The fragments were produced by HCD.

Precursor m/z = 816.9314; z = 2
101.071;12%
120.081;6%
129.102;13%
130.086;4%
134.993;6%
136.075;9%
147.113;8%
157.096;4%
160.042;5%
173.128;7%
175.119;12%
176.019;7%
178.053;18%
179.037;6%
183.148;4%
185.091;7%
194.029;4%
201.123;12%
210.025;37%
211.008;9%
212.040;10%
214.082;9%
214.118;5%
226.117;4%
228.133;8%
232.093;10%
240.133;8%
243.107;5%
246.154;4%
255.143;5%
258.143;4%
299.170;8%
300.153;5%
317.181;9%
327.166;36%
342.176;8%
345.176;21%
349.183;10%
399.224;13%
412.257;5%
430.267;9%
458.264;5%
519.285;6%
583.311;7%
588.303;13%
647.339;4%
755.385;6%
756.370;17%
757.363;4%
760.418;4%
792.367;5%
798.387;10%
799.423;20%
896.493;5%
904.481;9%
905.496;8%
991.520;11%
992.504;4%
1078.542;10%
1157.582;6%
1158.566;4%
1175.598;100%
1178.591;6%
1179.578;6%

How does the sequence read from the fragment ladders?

The neutral mass is 1631.848 Da for the 2+ precursor at m/z 816.9314.

We read the y series from the C-terminus, starting from water plus a proton (19.018):
y1 175.119: +156.101 = R
y3 349.183: +174.064 = maybe S + S
y5 519.285: +170.102 = a gap that may be A + V, or G + L/I (this step gives no order)
y6 647.339: +128.054 = Q
y7 760.418: +113.079 = L/I
y9 904.481: +144.063 = a gap that may be G + S (this step gives no order)
y10 991.520: +87.039 = S
y11 1078.542: +87.022 = S
y12 1175.598: +97.056 = P
Mass difference, last y ion to MH+: 457.26 = residues not identified by this step

The b ions, taken from the N-terminus, build up from a proton (1.007):
b2 201.123: +200.116 = a gap that may be L/I + S, or T + V (this step gives no order)
b3 258.143: +57.020 = G
b4 345.176: +87.033 = S
b5 458.264: +113.088 = L/I

These singly charged ions give only part of the sequence: [200.116]GSLPSS[144.063]LQ[170.102][174.064]R. Read L as L or I.

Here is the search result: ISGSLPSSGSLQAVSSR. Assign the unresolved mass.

200.116 Da is IS, whose residues add up to 200.116.
144.063 Da is GS, whose residues add up to 144.053.
170.102 Da is AV, whose residues add up to 170.106.
174.064 Da is SS, whose residues add up to 174.064.
The peptide's calculated mass is 1631.848 Da.

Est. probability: 0.99
Annotated peaks:
175.119,y1
349.183,y3
519.285,y5
647.339,y6
760.418,y7
904.481,y9
991.520,y10
1078.542,y11
1175.598,y12
588.303,y12^2+
201.123,b2
258.143,b3
345.176,b4
458.264,b5
1157.582,y12-H2O
1158.566,y12-NH3
240.133,b3-H2O
327.166,b4-H2O
173.128,a2
317.181,a4
430.267,a5
157.096,PS-CO internal
185.091,PS internal
214.082,SGS-H2O internal
232.093,SGS internal
299.170,QAV internal
412.257,LQAV internal
101.071,immonium Q